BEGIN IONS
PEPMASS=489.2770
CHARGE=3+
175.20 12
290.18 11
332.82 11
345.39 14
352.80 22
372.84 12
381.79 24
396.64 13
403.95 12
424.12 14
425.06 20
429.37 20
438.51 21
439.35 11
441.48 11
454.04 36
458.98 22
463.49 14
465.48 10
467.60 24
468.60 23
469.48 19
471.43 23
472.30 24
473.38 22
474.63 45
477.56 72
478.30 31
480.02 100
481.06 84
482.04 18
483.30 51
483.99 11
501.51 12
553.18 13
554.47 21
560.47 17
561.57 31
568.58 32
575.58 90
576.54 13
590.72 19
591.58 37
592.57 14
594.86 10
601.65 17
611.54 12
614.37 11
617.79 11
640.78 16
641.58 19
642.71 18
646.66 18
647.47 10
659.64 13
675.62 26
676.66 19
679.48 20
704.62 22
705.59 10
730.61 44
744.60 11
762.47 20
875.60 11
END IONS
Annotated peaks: [(175.20, "y1"), (345.39, "y3"), (560.47, "y5"), (675.62, "y6"), (762.47, "y7"), (381.79, "y7++"), (875.60, "y8"), (438.51, "y8++"), (591.58, "b5"), (704.62, "b6"), (352.80, "b6++"), (396.64, "b7++"), (454.04, "b8++"), (561.57, "b10++"), (646.66, "b12++"), (592.57, "b5 M+1"), (705.59, "b6 M+1")]
Proposed sequence: IHQLVLSDSQGLR
Confidence: 0.99
Modifications: none; Theoretical neutral mass: 1464.8049 Da; Matched intensity: 23%; Cleavages seen: 6 of 12; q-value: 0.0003; Neutral mass: 1464.809 Da; Residues the ladder does not order: I1-V5, S9-Q10, G11-L12

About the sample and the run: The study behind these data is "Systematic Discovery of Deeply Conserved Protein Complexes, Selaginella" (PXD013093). The specimen is from Selaginella moellendorffii. The sample: run type: fraction series; material: green tissue; extract: native protein extract, size exclusion chromatography; fraction: SEC fraction 04. Digestion of the proteins employed trypsin. The experiment used Orbitrap Fusion Lumos as its mass spectrometer. Fragment masses are of low resolution, good to about 0.5 m/z.